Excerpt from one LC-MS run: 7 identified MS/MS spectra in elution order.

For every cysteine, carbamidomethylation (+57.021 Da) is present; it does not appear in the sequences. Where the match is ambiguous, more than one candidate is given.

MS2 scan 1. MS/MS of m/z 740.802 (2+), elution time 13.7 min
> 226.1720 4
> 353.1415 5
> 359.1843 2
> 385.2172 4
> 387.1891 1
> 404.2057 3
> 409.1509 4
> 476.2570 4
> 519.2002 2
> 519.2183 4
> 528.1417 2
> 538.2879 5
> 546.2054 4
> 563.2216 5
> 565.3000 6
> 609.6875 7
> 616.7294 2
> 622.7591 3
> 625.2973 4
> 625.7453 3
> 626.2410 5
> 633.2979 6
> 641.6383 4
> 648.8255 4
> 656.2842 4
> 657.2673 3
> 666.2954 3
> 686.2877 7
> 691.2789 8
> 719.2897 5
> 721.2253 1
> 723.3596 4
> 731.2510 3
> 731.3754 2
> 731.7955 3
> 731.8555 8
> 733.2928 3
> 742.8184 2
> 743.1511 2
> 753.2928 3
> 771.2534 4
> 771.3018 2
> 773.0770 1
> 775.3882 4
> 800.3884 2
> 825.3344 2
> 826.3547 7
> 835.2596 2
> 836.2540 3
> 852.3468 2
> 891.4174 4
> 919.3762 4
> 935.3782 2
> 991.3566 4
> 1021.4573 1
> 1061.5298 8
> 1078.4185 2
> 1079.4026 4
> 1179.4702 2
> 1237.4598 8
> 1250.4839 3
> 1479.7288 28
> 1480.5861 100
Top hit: VMATCFDHCDPK
How sure: 90%
Modifications: only the fixed ones | Matched intensity: 14% | Backbone bonds with an ion: 9 of 11 | Observed mass: 1479.589 Da
Annotated peaks:
519.22  y4+
656.28  y5+
771.30  y6+
1078.42  y8+
1179.47  y9+
1250.48  y10+
625.75  y10++
691.28  y11++
563.22  b5+
825.33  b7+
1237.46  b10+
753.29  y6-H2O+
731.80  prec-H2O++

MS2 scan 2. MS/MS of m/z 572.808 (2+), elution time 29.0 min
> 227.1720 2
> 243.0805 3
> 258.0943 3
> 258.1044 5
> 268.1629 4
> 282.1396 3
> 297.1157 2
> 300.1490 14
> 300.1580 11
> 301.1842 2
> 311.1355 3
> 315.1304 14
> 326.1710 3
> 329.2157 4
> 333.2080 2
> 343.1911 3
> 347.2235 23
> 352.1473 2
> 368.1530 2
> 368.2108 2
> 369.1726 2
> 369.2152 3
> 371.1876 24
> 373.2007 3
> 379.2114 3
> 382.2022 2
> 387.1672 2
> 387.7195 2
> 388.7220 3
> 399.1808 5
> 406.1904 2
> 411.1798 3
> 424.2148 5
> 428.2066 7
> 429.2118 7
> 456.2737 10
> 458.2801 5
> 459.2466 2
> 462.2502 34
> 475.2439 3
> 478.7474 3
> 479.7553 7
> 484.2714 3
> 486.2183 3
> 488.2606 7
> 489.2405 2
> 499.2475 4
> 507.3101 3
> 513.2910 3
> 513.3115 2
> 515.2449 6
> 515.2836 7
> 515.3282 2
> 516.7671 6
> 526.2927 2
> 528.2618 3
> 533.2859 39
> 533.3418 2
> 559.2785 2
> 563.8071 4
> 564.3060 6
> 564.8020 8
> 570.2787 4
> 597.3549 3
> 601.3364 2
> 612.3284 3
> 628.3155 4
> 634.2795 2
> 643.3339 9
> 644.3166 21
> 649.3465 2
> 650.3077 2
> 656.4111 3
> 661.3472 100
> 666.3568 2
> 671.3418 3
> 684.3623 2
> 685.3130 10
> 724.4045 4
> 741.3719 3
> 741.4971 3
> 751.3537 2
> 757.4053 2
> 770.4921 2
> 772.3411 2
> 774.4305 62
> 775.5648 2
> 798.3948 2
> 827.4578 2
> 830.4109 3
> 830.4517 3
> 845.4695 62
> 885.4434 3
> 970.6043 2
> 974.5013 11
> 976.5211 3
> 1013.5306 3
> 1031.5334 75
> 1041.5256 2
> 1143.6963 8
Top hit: IGEAIQADLSK
How sure: 99%
Modifications: none | Matched intensity: 66% | Backbone bonds with an ion: 8 of 10 | Observed mass: 1143.601 Da
Annotated peaks:
347.22  y3+
462.25  y4+
533.29  y5+
661.35  y6+
774.43  y7+
387.72  y7++
845.47  y8+
974.50  y9+
1031.53  y10+
300.16  b3+
371.19  b4+
484.27  b5+
612.33  b6+
798.39  b8+
329.22  y3-H2O+
515.28  y5-H2O+
643.33  y6-H2O+
644.32  y6-NH3+
757.41  y7-NH3+
379.21  y7-NH3++
827.46  y8-H2O+
478.75  y9-H2O++
1013.53  y10-H2O+
282.14  b3-H2O+
666.36  b7-NH3+
563.81  prec-H2O++
564.31  prec-NH3++
258.10  int GEA

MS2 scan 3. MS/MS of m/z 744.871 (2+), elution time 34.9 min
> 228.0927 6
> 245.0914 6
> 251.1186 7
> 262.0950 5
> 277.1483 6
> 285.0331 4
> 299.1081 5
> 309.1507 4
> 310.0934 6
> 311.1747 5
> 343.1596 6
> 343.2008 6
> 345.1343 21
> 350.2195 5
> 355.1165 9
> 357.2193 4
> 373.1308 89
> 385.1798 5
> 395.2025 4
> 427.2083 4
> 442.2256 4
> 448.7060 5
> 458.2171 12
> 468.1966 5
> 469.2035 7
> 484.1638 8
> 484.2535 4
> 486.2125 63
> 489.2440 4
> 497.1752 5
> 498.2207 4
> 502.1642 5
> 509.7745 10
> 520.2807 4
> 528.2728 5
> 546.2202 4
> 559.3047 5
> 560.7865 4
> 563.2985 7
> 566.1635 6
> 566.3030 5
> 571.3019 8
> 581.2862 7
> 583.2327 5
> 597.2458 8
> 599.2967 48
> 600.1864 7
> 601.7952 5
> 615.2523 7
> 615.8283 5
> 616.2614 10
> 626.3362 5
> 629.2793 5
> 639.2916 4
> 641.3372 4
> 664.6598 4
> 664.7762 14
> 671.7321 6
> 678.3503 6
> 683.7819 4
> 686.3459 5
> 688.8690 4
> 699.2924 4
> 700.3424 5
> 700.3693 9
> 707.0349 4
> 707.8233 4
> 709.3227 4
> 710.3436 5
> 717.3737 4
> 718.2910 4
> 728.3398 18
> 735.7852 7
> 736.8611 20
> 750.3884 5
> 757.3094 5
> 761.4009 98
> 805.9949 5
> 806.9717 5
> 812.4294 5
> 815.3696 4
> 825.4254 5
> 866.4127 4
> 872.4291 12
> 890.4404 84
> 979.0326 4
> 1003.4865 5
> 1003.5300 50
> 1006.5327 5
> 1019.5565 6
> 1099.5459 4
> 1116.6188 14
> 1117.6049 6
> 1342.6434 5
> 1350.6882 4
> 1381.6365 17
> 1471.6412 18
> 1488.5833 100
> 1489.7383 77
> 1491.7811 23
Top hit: DGAEIIEPTTDTVK
How sure: 90%
Modifications: none | Matched intensity: 44% | Backbone bonds with an ion: 6 of 13 | Observed mass: 1487.727 Da
Annotated peaks:
563.30  y5+
761.40  y7+
890.44  y8+
1003.53  y9+
1116.62  y10+
373.13  b4+
486.21  b5+
599.30  b6+
728.34  b7+
1342.64  b13+
872.43  y8-H2O+
678.35  y13-H2O++
355.12  b4-H2O+
468.20  b5-H2O+
581.29  b6-H2O+
710.34  b7-H2O+
571.30  a6+
700.34  a7+

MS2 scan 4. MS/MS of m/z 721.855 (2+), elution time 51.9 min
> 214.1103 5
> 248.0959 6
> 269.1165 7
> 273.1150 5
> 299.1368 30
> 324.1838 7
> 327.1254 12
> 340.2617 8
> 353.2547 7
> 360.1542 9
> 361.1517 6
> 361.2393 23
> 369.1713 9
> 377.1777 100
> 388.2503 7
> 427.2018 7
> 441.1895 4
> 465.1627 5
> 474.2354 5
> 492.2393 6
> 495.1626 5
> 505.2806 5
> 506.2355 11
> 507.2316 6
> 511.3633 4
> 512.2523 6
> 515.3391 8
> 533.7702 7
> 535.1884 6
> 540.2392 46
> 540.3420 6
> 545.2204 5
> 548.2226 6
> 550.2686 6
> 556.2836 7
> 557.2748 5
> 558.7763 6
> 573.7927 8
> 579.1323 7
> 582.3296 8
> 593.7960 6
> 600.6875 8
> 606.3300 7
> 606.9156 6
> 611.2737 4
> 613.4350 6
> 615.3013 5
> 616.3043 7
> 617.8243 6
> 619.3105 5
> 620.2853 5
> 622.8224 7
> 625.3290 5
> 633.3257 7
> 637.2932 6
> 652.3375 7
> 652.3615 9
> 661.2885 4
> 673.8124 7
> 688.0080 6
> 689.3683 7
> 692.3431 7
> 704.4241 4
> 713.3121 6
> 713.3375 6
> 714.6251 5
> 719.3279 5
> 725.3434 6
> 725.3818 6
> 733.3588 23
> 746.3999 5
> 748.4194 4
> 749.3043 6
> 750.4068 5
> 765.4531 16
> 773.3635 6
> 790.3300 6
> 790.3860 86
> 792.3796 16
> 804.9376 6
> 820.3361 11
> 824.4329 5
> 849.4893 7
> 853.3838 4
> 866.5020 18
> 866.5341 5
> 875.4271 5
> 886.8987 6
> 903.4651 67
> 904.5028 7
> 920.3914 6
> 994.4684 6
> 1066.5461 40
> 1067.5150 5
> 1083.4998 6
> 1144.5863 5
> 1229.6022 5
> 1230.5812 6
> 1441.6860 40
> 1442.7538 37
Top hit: NVYYIGNLEMAR
How sure: 99%
Modifications: none | Matched intensity: 39% | Backbone bonds with an ion: 6 of 11 | Observed mass: 1441.695 Da
Annotated peaks:
506.24  y4+
733.36  y6+
790.39  y7+
903.47  y8+
1066.55  y9+
533.77  y9++
1229.60  y10+
615.30  y10++
377.18  b3+
540.24  b4+
773.36  y7-NH3+
360.15  b3-NH3+
692.34  b6-H2O+
713.34  prec-NH3++

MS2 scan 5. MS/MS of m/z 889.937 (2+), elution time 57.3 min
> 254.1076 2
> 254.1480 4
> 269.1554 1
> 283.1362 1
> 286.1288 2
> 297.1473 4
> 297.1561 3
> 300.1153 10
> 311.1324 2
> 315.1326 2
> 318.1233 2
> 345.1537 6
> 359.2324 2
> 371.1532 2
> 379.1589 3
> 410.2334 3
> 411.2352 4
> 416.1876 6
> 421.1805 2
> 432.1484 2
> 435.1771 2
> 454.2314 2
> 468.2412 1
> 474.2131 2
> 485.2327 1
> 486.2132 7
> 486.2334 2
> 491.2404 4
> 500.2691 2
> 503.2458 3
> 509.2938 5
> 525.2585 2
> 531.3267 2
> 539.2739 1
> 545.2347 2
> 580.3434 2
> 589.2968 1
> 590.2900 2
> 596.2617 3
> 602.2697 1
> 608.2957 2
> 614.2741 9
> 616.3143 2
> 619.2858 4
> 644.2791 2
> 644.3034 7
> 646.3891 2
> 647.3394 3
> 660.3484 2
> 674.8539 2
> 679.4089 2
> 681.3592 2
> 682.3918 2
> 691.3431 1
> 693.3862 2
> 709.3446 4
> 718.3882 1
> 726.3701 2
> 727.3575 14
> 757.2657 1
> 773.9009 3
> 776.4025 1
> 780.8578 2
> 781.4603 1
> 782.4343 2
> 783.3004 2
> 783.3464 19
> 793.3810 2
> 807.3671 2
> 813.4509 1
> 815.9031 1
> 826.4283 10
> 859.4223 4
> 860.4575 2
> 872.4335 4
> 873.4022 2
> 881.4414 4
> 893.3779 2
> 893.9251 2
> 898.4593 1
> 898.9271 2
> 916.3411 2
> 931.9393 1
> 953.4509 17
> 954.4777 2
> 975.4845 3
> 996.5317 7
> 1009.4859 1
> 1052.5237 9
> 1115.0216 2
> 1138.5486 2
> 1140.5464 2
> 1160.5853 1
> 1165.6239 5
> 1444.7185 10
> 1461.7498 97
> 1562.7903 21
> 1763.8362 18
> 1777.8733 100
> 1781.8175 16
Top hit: DTTPAQIVAVYENTEK
How sure: 99%
Modifications: none | Matched intensity: 47% | Backbone bonds with an ion: 8 of 15 | Observed mass: 1777.859 Da
Annotated peaks:
491.24  y4+
783.35  y6+
953.45  y8+
1052.52  y9+
1165.62  y10+
647.34  y11++
1461.75  y13+
1562.79  y14+
318.12  b3+
486.21  b5+
614.27  b6+
727.36  b7+
826.43  b8+
996.53  b10+
474.21  y4-NH3+
602.27  y5-H2O+
1444.72  y13-NH3+
300.12  b3-H2O+
596.26  b6-H2O+
709.34  b7-H2O+
881.44  prec-NH3++
297.16  int PAQ
580.34  int PAQIVA

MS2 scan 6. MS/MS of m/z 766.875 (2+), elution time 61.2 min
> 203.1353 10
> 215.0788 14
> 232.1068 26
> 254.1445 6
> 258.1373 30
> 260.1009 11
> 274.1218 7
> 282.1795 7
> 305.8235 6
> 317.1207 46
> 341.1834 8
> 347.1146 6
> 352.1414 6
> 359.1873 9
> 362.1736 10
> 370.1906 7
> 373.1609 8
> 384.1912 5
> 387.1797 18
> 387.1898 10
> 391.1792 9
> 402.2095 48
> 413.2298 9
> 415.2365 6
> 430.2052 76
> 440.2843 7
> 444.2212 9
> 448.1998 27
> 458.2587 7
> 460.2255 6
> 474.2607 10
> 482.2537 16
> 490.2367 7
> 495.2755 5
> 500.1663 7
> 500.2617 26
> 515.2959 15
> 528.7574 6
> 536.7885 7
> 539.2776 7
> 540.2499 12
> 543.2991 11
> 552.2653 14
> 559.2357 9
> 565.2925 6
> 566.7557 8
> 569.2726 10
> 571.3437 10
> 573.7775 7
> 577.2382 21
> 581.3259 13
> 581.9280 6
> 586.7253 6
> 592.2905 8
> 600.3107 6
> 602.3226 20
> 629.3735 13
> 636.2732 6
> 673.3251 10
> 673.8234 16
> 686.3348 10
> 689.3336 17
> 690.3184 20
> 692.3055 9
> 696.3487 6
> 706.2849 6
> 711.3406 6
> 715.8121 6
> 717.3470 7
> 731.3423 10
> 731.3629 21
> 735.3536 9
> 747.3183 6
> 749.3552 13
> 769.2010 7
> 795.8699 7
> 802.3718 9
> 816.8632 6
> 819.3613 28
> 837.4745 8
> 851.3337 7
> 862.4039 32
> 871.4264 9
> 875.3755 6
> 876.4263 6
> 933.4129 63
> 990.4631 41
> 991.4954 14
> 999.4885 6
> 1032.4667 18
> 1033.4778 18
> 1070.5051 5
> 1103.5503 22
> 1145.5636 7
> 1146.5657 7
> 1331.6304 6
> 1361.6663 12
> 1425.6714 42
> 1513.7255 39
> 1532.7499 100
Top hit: CVGIIGAMEQEVAR
How sure: 99%
Modifications: only the fixed ones | Matched intensity: 31% | Backbone bonds with an ion: 9 of 13 | Observed mass: 1531.735 Da
Annotated peaks:
474.26  y4+
602.32  y5+
731.36  y6+
862.40  y7+
990.46  y9+
1103.55  y10+
552.27  y10++
260.10  b2+
317.12  b3+
430.21  b4+
543.30  b5+
600.31  b6+
232.11  a2+
515.30  a5+
1532.75  prec+

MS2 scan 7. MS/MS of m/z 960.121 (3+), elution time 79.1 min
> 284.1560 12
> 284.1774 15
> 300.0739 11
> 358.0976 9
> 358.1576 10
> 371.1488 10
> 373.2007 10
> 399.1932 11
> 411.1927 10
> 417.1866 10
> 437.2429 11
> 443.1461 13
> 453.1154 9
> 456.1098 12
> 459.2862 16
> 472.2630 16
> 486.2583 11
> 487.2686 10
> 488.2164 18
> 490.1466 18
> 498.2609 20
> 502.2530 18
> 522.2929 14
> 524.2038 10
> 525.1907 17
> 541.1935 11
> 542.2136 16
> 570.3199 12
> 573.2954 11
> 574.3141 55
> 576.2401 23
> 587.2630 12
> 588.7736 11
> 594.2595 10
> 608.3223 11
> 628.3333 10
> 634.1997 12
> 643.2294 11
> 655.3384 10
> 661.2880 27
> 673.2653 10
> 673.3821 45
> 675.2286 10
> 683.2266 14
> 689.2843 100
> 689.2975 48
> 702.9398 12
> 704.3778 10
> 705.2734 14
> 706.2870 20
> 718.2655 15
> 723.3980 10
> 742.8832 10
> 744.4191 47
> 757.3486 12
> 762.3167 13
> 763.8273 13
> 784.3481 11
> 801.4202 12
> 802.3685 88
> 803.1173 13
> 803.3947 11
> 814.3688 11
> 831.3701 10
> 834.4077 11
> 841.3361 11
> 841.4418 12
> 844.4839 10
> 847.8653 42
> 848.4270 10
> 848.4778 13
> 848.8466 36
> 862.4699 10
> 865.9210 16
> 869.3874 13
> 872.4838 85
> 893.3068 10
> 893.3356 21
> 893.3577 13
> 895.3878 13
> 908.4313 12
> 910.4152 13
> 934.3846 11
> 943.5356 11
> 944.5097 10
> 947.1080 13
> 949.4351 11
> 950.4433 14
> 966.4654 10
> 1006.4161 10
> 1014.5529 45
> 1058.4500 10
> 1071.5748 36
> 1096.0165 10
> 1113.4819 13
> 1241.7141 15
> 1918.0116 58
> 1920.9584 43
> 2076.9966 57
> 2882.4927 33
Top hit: SDNPQFIFAQNDEMGLGAAQAVDAAGLK
How sure: 90%
Modifications: none | Matched intensity: 38% | Backbone bonds with an ion: 13 of 27 | Observed mass: 2877.341 Da
Annotated peaks:
459.29  y5+
574.31  y6+
673.38  y7+
744.42  y8+
872.48  y9+
472.26  y10++
1014.55  y11+
1071.57  y12+
865.92  y18++
2077.00  y21+
542.21  b5+
689.28  b6+
802.37  b7+
949.44  b8+
742.88  y16-NH3++
524.20  b5-H2O+
525.19  b5-NH3+
784.35  b7-H2O+
661.29  a6+
704.38  int PQFIFA

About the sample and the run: The protein sample was treated with trypsin for digestion.